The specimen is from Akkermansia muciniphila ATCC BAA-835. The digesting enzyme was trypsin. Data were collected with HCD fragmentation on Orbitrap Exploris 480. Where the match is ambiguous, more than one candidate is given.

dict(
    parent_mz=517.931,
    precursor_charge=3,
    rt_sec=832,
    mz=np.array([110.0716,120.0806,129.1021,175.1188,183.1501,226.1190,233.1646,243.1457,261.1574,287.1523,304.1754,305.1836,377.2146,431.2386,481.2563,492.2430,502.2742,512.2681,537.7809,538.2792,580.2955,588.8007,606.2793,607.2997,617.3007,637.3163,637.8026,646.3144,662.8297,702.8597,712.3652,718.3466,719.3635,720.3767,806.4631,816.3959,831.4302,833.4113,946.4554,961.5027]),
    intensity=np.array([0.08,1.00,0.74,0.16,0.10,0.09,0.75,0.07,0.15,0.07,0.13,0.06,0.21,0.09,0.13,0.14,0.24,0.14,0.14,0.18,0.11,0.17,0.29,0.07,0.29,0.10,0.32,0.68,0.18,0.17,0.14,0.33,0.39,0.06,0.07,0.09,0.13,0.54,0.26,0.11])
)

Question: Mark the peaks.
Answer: 175.1188 is y1 +R, 377.2146 is y3 +TT, 492.2430 is y4 +D, 606.2793 is y5 +N, 961.5027 is y8 +KNL, 481.2563 is y8²⁺, 538.2792 is y9²⁺ +N, 588.8007 is y10²⁺ +T, 646.3144 is y11²⁺ +D, 702.8597 is y12²⁺ +I, 261.1574 is b2 +FI, 719.3635 is b6, 833.4113 is b7 +N, 580.2955 is y10-NH3²⁺, 637.3163 is y11-H2O²⁺, 637.8026 is y11-NH3²⁺, 243.1457 is b2-H2O, 816.3959 is b7-NH3, 233.1646 is a2, 120.0806 is immonium F

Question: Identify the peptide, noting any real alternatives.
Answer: {"FIDTNKNLNDTTR": 0.99}

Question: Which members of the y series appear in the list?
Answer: y1, y3, y4, y5, y8, y9, y10, y11 and y12.

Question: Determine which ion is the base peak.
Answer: At m/z 120.0806: immonium F, corresponding to the immonium ion of phenylalanine.

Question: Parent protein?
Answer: Uncharacterized protein (Amuc_2153, B2UPT3), residues 44 to 56.

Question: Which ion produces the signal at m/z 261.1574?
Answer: For m/z 261.1574, the assignment is b2: the first 2 residues (FI), charge 1+.